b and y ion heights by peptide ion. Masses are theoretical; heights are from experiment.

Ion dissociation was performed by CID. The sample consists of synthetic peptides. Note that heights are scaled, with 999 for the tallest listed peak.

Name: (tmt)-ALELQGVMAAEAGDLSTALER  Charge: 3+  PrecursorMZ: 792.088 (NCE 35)
304.162 193 y_2+
414.291 36 b_2+
417.246 337 y_3+
452.740 12 y_8++
481.251 24 y_9++
488.283 505 y_4+
543.334 108 b_3+
581.291 24 y_11++
589.330 782 y_5+
616.810 36 y_12++
652.328 36 y_13++
656.418 301 b_4+
676.362 770 y_6+
717.848 120 y_14++
767.383 84 y_15++
784.477 229 b_5+
841.498 132 b_6+
904.473 313 y_8+
916.465 12 y_18++
940.567 638 b_7+
961.495 999 y_9+
980.986 120 y_19++
1032.532 217 y_10+
1037.528 277 y_20++
1071.607 277 b_8+
1142.644 180 b_9+
1161.575 96 y_11+
1213.681 193 b_10+
1232.612 36 y_12+
1303.649 12 y_13+
1342.724 108 b_11+
1413.761 24 b_12+

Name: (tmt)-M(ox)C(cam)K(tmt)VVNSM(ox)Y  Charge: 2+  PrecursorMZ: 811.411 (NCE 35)
329.117 62 y_2+
377.206 74 b_1+
416.149 136 y_3+
497.285 308 b_4++
530.192 173 y_4+
537.236 62 b_2+
543.297 25 y_7++
546.819 740 b_5++
603.841 703 b_6++
623.312 99 y_8++
629.260 123 y_5+
647.357 999 b_7++
720.874 777 b_8++
728.328 74 y_6+
894.494 49 b_3+
993.563 284 b_4+
1085.586 74 y_7+
1092.631 321 b_5+
1206.674 160 b_6+
1245.617 173 y_8+
1293.706 49 b_7+

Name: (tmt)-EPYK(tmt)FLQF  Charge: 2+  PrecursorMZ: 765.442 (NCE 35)
359.213 280 b_1+
456.266 20 b_2+
488.797 120 b_4++
537.813 90 y_6++
562.331 200 b_5++
586.339 70 y_7++
618.873 470 b_6++
619.329 180 b_3+
682.903 999 b_7++
911.555 40 y_5+
976.587 30 b_4+
1074.619 20 y_6+
1123.655 30 b_5+
1171.671 509 y_7+
1236.739 50 b_6+

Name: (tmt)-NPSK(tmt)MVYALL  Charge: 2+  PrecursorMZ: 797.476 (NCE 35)
344.213 60 b_1+
508.802 90 b_5++
558.336 210 b_6++
625.873 60 y_9++
639.868 420 b_7++
675.386 999 b_8++
709.395 10 y_6+
731.928 869 b_9++
885.556 10 b_4+
1115.665 20 b_6+
1250.738 70 y_9+

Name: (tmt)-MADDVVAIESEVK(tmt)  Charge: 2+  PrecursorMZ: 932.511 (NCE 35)
361.211 100 b_1+
376.276 250 y_1+
432.248 80 b_2+
475.344 250 y_2+
547.275 579 b_3+
604.387 70 y_3+
662.302 999 b_4+
691.419 410 y_4+
761.370 500 b_5+
820.461 390 y_5+
860.439 679 b_6+
1004.583 599 y_7+
1044.560 350 b_8+
1103.651 400 y_8+
1173.602 290 b_9+
1202.719 679 y_9+
1260.634 60 b_10+
1317.746 589 y_10+
1389.677 180 b_11+
1432.773 110 y_11+
1488.745 170 b_12+
1503.810 140 y_12+

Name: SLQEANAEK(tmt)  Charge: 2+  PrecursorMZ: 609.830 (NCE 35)
201.123 20 b_2+
329.182 130 b_3+
345.703 20 y_4++
376.276 739 y_1+
381.221 30 y_5++
445.743 20 y_6++
458.225 160 b_4+
505.318 999 y_2+
509.772 789 y_7++
529.262 360 b_5+
566.314 80 y_8++
576.355 569 y_3+
643.305 190 b_6+
690.398 739 y_4+
714.342 529 b_7+
761.435 260 y_5+
843.384 230 b_8+
890.478 230 y_6+
1018.537 40 y_7+

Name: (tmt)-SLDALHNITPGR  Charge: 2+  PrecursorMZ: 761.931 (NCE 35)
232.140 150 y_2+
317.202 80 b_1+
329.193 160 y_3+
430.286 220 b_2+
433.750 60 b_6++
490.772 160 b_7++
543.325 60 y_5+
545.313 989 b_3+
547.314 150 b_8++
597.838 20 b_9++
616.350 210 b_4+
657.368 150 y_6+
729.434 490 b_5+
794.427 320 y_7+
866.493 110 b_6+
907.511 150 y_8+
978.548 999 y_9+
980.536 160 b_7+
1093.620 310 b_8+
1194.668 150 b_9+
1206.659 80 y_11+
1291.721 30 b_10+
1348.742 60 b_11+

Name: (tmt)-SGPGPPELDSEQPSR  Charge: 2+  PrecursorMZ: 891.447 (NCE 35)
317.202 60 b_1+
359.204 70 y_3+
374.224 110 b_2+
409.686 10 y_7++
471.276 30 b_3+
487.262 220 y_4+
528.298 170 b_4+
616.305 20 y_5+
625.351 30 b_5+
703.337 999 y_6+
704.839 220 y_13++
818.364 70 y_7+
851.446 170 b_7+
931.448 150 y_8+
964.530 70 b_8+
1060.491 20 y_9+
1079.557 859 b_9+
1157.543 90 y_10+
1166.589 30 b_10+
1254.596 200 y_11+
1295.632 230 b_11+
1311.618 50 y_12+
1408.670 170 y_13+
1423.690 180 b_12+
1465.692 120 y_14+
1607.775 40 b_14+

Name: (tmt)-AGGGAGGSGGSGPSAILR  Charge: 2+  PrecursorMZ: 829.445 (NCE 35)
288.203 80 y_2+
301.207 360 b_1+
358.229 240 b_2+
401.287 120 y_3+
415.250 240 b_3+
429.246 40 y_9++
457.756 80 y_10++
472.272 599 b_4+
501.272 40 y_11++
529.783 80 y_12++
543.309 559 b_5+
558.294 80 y_13++
559.356 80 y_5+
600.330 400 b_6+
622.323 80 y_15++
650.834 120 y_16++
656.409 360 y_6+
657.352 679 b_7+
679.345 120 y_17++
713.430 400 y_7+
744.384 679 b_8+
800.462 559 y_8+
801.405 919 b_9+
857.484 240 y_9+
858.427 360 b_10+
914.505 440 y_10+
945.459 559 b_11+
1001.537 400 y_11+
1002.480 719 b_12+
1058.559 400 y_12+
1099.533 80 b_13+
1115.580 719 y_13+
1186.565 519 b_14+
1243.639 240 y_15+
1257.602 440 b_15+
1300.660 320 y_16+
1357.682 999 y_17+
1370.686 559 b_16+
1483.770 719 b_17+

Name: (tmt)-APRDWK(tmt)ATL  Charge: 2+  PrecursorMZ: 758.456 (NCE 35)
301.207 140 b_1+
554.361 80 b_3+
606.866 230 b_6++
608.356 240 y_8++
642.385 370 b_7++
661.445 70 y_4+
669.388 889 b_4+
692.909 290 b_8++
847.524 999 y_5+
855.467 40 b_5+
962.551 140 y_6+
1215.705 140 y_8+